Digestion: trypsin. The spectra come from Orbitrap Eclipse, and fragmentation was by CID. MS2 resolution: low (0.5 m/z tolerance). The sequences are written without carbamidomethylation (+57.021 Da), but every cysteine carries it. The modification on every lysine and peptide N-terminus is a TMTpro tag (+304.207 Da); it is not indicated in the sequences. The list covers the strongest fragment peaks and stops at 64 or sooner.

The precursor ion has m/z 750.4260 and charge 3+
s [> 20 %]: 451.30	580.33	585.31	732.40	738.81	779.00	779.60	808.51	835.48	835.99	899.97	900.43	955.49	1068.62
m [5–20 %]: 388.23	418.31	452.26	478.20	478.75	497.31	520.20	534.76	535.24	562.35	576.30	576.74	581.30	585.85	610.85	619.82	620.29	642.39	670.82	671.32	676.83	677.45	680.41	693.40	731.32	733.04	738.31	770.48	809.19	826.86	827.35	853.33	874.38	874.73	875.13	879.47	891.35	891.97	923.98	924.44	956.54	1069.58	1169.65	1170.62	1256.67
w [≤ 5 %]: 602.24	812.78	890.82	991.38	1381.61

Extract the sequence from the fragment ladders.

The precursor is at m/z 750.4260, its charge is 3+, and its neutral mass is 2248.256 Da.

From the C-terminus, the y series, with water plus one proton (19.018) as its origin:
y1 451.30: +432.28 = K(+304.21)
y2 580.33: +129.03 = E
y3 693.40: +113.07 = L/I
y 879.47: +186.07 = a gap that could be W, or A + D, or E + G, or S + V
End of the y ladder to MH+: 1369.79 = a gap, left open

b series, reading in from the N-terminus, initial value a proton (1.007):
b1 418.31: +417.30 = L/I with the terminal +304.21
b3 680.41: +262.10 = a gap that could be D + F, or D + M(+15.99), or M + M, or V + Y
b4 808.51: +128.10 = Q
b5 955.49: +146.98 = F
b6 1068.62: +113.13 = L/I
b7 1169.65: +101.03 = T
b8 1256.67: +87.02 = S

Between the cleavages of b 1256.67 and y 879.47, by the precursor mass: 114.13 = N

Together the steps give L(262.10 Da)QFLTSN(186.07 Da)LEK, with each open stretch written as its mass. Leu and Ile weigh the same, so both are written L.

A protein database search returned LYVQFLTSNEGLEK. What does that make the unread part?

262.10: YV, 262.132 by calculation
186.07: EG, 186.064 by calculation
Its calculated mass is 2248.260 Da, and the precursor gives 2248.256.

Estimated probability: 0.99
Marked peaks: b1 = 418.31, y1 = 451.30, y1 13C = 452.26, y6++ = 497.31, b6++ = 534.76, y2-H2O = 562.35, b7-H2O++ = 576.30, y2 = 580.33, b7++ = 585.31, b8-H2O++ = 619.82, b9-H2O++ = 676.83, b3 = 680.41, y3 = 693.40, y4-H2O = 732.40, b11++ = 779.00, b4 = 808.51, y5 = 879.47, b13++ = 899.97, b5 = 955.49, b5 13C = 956.54, b6 = 1068.62, b6 13C = 1069.58, b7 = 1169.65, b7 13C = 1170.62, b8 = 1256.67